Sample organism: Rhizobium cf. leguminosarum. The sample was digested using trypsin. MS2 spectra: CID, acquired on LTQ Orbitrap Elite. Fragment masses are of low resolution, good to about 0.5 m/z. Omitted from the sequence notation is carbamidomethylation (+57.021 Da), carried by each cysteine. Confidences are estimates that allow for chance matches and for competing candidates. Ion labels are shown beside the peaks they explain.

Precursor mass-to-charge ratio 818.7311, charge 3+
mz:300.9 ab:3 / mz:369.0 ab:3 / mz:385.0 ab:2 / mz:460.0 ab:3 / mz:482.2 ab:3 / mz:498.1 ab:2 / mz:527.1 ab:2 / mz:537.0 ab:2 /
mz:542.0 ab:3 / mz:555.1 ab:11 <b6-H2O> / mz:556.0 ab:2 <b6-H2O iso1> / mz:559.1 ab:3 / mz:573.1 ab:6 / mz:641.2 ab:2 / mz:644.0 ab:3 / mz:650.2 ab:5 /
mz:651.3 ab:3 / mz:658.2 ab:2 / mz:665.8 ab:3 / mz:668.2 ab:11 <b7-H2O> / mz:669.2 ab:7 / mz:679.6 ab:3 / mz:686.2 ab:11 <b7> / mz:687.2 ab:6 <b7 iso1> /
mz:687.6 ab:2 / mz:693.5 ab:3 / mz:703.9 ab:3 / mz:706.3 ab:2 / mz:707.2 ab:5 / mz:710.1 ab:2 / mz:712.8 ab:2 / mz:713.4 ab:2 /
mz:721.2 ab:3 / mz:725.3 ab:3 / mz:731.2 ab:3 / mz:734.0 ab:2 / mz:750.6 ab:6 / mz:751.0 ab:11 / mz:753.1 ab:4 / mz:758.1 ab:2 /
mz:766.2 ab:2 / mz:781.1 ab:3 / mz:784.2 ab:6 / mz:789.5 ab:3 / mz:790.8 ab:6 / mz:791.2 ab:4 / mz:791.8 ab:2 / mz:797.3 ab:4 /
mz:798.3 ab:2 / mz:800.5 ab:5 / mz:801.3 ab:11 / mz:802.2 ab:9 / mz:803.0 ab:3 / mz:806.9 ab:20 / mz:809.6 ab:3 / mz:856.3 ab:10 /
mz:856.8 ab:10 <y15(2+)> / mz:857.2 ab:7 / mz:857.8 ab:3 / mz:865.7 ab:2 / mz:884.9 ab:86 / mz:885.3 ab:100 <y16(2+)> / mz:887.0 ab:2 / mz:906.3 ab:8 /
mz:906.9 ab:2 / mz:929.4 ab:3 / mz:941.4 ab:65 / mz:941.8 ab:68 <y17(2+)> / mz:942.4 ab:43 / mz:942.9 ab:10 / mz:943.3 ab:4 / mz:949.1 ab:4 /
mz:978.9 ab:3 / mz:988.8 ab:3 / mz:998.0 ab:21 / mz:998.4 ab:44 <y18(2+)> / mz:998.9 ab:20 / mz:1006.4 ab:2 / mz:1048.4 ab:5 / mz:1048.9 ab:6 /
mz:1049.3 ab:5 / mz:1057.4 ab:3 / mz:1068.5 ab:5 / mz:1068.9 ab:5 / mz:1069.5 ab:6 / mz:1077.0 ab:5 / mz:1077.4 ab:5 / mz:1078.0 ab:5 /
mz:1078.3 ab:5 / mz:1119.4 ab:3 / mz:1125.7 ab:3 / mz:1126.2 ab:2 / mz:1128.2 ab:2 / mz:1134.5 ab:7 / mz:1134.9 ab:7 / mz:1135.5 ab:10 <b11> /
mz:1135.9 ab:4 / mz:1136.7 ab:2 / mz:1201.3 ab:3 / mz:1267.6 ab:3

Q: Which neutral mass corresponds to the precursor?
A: From (m/z − 1.00728) × 3 we get 2453.171 Da.

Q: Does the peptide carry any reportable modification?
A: No.

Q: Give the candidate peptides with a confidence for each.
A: ADDGTLLGMNFYVEGVDDKLPGK [very strong]